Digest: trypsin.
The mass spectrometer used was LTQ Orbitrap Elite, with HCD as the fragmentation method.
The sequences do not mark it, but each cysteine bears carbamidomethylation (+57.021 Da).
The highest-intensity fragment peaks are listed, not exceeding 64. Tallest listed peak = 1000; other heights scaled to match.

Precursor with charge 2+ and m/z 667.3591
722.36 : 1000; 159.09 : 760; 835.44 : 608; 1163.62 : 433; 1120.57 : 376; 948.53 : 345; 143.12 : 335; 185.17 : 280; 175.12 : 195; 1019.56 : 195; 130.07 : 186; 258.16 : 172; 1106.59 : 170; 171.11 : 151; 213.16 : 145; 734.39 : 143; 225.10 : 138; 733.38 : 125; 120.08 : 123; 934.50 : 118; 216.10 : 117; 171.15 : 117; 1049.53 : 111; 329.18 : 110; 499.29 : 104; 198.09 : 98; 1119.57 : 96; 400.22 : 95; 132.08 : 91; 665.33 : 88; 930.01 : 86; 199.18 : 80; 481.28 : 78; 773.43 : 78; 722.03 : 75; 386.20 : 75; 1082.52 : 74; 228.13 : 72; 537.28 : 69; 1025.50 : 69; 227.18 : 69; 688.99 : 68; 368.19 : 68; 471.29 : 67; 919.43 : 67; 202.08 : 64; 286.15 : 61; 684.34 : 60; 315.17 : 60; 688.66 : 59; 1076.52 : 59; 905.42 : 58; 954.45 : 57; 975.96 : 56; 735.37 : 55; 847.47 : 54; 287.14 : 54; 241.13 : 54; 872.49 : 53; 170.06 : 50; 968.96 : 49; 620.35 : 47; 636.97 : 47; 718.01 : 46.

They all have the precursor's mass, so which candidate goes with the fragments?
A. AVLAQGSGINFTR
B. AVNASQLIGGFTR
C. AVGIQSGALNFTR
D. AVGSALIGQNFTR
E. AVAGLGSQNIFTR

Best fit: D
Totals of matched b and y ions: 4 for A, 4 for B, 6 for C, 14 for D and 3 for E.

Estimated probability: 0.90
Labelled peaks:
- 120.08: immonium F
- 143.12: a2+
- 171.11: b2+
- 175.12: y1+
- 198.09: internal-GSA-H2O
- 199.18: internal-LI-CO
- 216.10: internal-GSA
- 227.18: internal-LI
- 228.13: b3+
- 315.17: b4+
- 329.18: internal-GSAL
- 368.19: b5-H2O+
- 386.20: b5+
- 471.29: a6+
- 481.28: b6-H2O+
- 499.29: b6+
- 537.28: y4+
- 665.33: y5+
- 722.36: y6+
- 835.44: y7+
- 948.53: y8+
- 1019.56: y9+
- 1106.59: y10+
- 1163.62: y11+